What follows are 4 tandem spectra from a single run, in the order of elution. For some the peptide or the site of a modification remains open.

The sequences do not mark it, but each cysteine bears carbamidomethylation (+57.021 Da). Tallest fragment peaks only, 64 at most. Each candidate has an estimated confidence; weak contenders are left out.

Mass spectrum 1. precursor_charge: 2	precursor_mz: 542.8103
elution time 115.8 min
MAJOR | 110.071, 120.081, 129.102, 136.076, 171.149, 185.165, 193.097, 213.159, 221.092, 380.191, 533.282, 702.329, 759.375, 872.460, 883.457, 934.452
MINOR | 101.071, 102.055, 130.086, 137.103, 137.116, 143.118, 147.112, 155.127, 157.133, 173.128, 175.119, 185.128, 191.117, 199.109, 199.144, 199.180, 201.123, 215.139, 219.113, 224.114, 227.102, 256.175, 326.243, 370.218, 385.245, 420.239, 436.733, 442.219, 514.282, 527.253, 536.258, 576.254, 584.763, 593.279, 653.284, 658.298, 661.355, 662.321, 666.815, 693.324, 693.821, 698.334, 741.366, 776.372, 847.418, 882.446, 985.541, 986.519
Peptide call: (ac)-GILPELCIK (0.45)
Observed mass: 1083.606 Da
What each peak is:
102.055: E immonium
129.102: y1-18
130.086: y1-17
147.112: y1
185.128: a2

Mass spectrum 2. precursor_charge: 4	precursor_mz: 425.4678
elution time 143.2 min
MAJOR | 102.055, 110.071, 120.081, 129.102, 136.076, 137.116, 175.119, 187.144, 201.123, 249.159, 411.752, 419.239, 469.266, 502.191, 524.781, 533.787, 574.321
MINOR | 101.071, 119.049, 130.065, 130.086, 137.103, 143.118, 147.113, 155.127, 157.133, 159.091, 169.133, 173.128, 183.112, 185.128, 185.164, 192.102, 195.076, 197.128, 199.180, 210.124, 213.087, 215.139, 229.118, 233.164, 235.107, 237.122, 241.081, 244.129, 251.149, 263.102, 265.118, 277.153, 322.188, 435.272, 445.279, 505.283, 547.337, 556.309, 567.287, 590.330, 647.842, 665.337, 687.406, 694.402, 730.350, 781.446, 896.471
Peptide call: QEFDLEN(deam)KFKPFR (0.99)
Formula: C79H115N19O23
Species: Homo sapiens
Observed mass: 1697.842 Da
Order taken from the database: Q1-F3
What each peak is:
101.071: a1
102.055: E immonium
120.081: F immonium
175.119: y1
210.124: y3^2+
241.081: b2-17
322.188: y2
411.752: y6^2+
419.239: y3
469.266: y7^2+
502.191: b4-18
524.781: y8-18^2+
533.787: y8^2+
547.337: y4
590.330: y9^2+
647.842: y10^2+
694.402: y5

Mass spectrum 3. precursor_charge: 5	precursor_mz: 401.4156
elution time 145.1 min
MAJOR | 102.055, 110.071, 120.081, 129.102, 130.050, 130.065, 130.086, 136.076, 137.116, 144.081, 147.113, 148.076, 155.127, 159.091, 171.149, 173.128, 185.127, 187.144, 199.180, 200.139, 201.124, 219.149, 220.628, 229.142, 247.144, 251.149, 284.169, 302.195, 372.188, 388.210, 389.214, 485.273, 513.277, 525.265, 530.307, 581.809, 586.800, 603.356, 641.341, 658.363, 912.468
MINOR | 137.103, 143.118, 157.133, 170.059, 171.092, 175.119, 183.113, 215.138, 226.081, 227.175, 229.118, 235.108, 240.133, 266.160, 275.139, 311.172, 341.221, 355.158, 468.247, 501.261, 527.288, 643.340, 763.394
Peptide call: KQDIENILHWNVTQHK (0.99)
Formula: C89H139N27O26
Species: Homo sapiens
Observed mass: 2002.042 Da
Order taken from the database: K1-D3, E5-I7, W10-V12, T13-Q14
What each peak is:
102.055: E immonium
110.071: H immonium
120.081: b2-18^2+
129.102: y1-18
130.086: y1-17
147.113: y1
159.091: W immonium
240.133: b2-17
266.160: y2-18
284.169: y2
355.158: b3-17
372.188: b3
388.210: y9^3+
468.247: b4-17
485.273: b4
513.277: y4
525.265: y8^2+
581.809: y9^2+
912.468: y7

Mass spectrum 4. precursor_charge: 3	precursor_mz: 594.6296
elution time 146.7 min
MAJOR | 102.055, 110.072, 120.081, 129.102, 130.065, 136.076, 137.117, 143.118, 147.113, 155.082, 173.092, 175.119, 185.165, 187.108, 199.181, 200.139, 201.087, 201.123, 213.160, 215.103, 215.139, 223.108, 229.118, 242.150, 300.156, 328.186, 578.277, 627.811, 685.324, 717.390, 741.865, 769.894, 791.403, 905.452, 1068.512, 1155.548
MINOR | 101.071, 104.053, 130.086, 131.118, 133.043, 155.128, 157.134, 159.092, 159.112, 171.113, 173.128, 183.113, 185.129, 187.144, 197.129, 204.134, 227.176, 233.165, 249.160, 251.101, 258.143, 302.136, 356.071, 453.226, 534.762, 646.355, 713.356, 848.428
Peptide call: AEVIDVSYGMADDLKR (0.99)
Formula: C76H124N20O27S
Species: Homo sapiens
Observed mass: 1780.867 Da
Order taken from the database: A1-E2, D12-K15
What each peak is:
102.055: E immonium
104.053: M immonium
136.076: Y immonium
159.112: internal VS-28
173.092: a2
175.119: y1
185.165: internal VI-28
187.108: internal VS
200.139: y3-17^2+
201.087: b2
201.123: internal EV-28
213.160: internal VI
215.103: internal DV
223.108: internal SY-28
229.118: internal EV
251.101: internal SY
300.156: b3
302.136: internal DVS
328.186: internal VID
453.226: y8^2+
534.762: y9^2+
578.277: y10^2+
627.811: y11^2+
646.355: y5
685.324: y12^2+
717.390: y6
741.865: y13^2+
791.403: y14^2+
848.428: y7
905.452: y8
1068.512: y9
1155.548: y10

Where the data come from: Sample origin: Homo sapiens. The sample: material: prostate tissue (FFPE); method: Super-SILAC spike-in, Q Exactive; extract: whole cell protein extract, FASP, SAX fractionated. Protein digestion was performed with trypsin. Fragmentation by HCD.